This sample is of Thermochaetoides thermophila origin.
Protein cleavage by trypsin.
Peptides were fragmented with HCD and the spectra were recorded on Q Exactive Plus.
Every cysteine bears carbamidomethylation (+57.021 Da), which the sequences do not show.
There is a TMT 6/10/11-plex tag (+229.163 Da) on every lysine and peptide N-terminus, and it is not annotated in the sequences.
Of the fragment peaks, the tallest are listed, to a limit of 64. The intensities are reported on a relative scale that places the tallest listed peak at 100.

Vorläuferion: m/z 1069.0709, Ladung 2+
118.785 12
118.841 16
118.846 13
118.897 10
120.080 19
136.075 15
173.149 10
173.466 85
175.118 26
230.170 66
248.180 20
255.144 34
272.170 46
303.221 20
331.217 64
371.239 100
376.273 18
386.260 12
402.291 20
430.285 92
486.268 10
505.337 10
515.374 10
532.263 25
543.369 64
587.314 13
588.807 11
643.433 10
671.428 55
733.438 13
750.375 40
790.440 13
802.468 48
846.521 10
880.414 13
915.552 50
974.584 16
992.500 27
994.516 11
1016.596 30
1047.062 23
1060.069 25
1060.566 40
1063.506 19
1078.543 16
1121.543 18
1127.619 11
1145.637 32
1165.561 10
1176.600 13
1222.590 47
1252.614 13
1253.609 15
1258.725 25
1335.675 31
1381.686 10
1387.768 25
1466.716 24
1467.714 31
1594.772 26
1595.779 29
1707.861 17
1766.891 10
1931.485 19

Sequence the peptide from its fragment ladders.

Precursor m/z = 1069.0709, charge = 2+, neutral mass = 2136.127 Da.

Reading the y ions from the C-terminus, with water plus a proton (19.018) as the start:
y1 175.118: +156.100 = R
y2 272.170: +97.052 = P
y3 371.239: +99.069 = V
y4 486.268: +115.029 = D
y5 587.314: +101.046 = T
y6 750.375: +163.061 = Y
y8 992.500: +242.125 = a gap that may be E + L/I (this step gives no order)
y9 1121.543: +129.043 = E
y10 1222.590: +101.047 = T
y11 1335.675: +113.085 = L/I
y12 1466.716: +131.041 = M
y13 1594.772: +128.056 = Q
y14 1707.861: +113.089 = L/I
How far from the last y ion to MH+? 429.27 = a gap that may be L/I + S, or T + V, after taking off the terminal +229.16 (this step gives no order)

b ions read from the N-terminal end; the starting point is a proton (1.007):
b1 331.217: +330.210 = T with the terminal +229.16
b2 430.285: +99.068 = V
b3 543.369: +113.084 = L/I
b4 671.428: +128.059 = Q
b5 802.468: +131.040 = M
b6 915.552: +113.084 = L/I
b7 1016.596: +101.044 = T
b8 1145.637: +129.041 = E
b9 1258.725: +113.088 = L/I
b10 1387.768: +129.043 = E
b(n) 1766.891: +379.123 = a gap of unknown composition
MH+ less water exceeds the last b ion by 352.23, corresponding to a gap of unknown composition

Matched to TVIQMLTELEYTDVPR, 2136.134 Da calc. Note that the steps do not separate L from I.

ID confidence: 99%
What each peak is: 136.08 immonium Y, 175.12 y(1), 230.17 cleaved tag, 255.14 y(2)-NH3, 272.17 y(2), 303.22 a(1), 331.22 b(1), 371.24 y(3), 402.29 a(2), 430.29 b(2), 486.27 y(4), 515.37 a(3), 543.37 b(3), 587.31 y(5), 643.43 a(4), 671.43 b(4), 750.38 y(6), 802.47 b(5), 915.55 b(6), 992.50 y(8), 1016.60 b(7), 1060.07 precursor-H2O^2+, 1060.57 precursor-NH3^2+, 1121.54 y(9), 1127.62 b(8)-H2O, 1145.64 b(8), 1222.59 y(10), 1258.73 b(9), 1335.68 y(11), 1387.77 b(10), 1466.72 y(12), 1467.71 y(12) isotope, 1594.77 y(13), 1595.78 y(13) isotope, 1707.86 y(14), 1766.89 b(13)